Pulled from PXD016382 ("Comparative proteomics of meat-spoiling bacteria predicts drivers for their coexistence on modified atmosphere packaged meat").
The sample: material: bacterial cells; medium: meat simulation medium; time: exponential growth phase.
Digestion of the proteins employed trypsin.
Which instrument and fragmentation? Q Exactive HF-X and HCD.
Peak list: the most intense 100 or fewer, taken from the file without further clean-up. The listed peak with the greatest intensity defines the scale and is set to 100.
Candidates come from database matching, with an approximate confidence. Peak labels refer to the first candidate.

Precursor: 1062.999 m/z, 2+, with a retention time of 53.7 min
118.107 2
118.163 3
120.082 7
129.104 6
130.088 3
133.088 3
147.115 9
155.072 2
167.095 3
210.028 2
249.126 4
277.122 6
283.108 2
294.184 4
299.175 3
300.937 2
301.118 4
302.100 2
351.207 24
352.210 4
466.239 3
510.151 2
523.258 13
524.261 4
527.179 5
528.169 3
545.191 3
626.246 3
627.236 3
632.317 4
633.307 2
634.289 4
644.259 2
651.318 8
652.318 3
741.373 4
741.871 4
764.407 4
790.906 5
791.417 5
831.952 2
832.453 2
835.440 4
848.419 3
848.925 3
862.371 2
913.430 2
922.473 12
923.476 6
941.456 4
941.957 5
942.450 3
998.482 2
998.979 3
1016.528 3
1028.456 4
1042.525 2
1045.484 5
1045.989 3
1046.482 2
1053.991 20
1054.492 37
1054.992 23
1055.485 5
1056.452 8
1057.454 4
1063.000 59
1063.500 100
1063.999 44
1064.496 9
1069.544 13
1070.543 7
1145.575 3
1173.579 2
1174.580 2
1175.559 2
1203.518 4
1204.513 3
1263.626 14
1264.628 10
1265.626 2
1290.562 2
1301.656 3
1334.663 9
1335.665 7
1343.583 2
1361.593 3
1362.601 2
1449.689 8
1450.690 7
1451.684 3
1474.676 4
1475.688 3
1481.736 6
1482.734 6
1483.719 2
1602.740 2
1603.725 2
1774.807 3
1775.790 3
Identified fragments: 147.115 -> y1, 294.184 -> y2, 351.207 -> y3, 466.239 -> y4, 523.258 -> y5, 651.318 -> y6, 764.407 -> y7, 835.440 -> y8, 922.473 -> y9, 1069.544 -> y10, 1263.626 -> y11, 632.317 -> y11^2, 1334.663 -> y12, 1481.736 -> y13, 741.373 -> y13^2, 790.906 -> y14^2, 848.419 -> y15^2, 941.456 -> y17^2, 998.482 -> y18^2, 301.118 -> b3, 545.191 -> b5, 644.259 -> b6, 862.371 -> b8, 1056.452 -> b9, 1203.518 -> b10, 1290.562 -> b11, 1361.593 -> b12, 1474.676 -> b13, 1602.740 -> b14, 129.104 -> y1-H2O, 130.088 -> y1-NH3, 633.307 -> y6-H2O, 634.289 -> y6-NH3, 283.108 -> b3-H2O, 527.179 -> b5-H2O, 528.169 -> b5-NH3, 626.246 -> b6-H2O, 627.236 -> b6-NH3, 1343.583 -> b12-H2O, 1028.456 -> a9, 1053.991 -> precursor-H2O^2, 1054.492 -> precursor-NH3^2, 1063.000 -> precursor^2, 299.175 -> int. IQG, 302.100 -> int. GED, 120.082 -> imm F, 352.210 -> y3+i, 524.261 -> y5+i, 652.318 -> y6+i, 741.871 -> y13^2+i, 848.925 -> y15^2+i, 923.476 -> y9+i, 941.957 -> y17^2+i, 942.450 -> y17^2+2i, 998.979 -> y18^2+i, 1054.992 -> precursor-NH3^2+i, 1055.485 -> precursor-NH3^2+2i, 1057.454 -> b9+i, 1063.500 -> precursor^2+i, 1063.999 -> precursor^2+2i, 1064.496 -> precursor^2+3i, 1070.543 -> y10+i, 1204.513 -> b10+i, 1264.628 -> y11+i, 1265.626 -> y11+2i, 1335.665 -> y12+i, 1362.601 -> b12+i, 1475.688 -> b13+i, 1482.734 -> y13+i
Shortlist:
- ENGEDVFAH[Carbamidomethyl]FSAIQGDGFK 90%
Calculated monoisotopic mass: 2123.9548 Da; Share of listed intensity explained: 86%; Bonds covered: 18 of 18; Observed mass: 2123.983 Da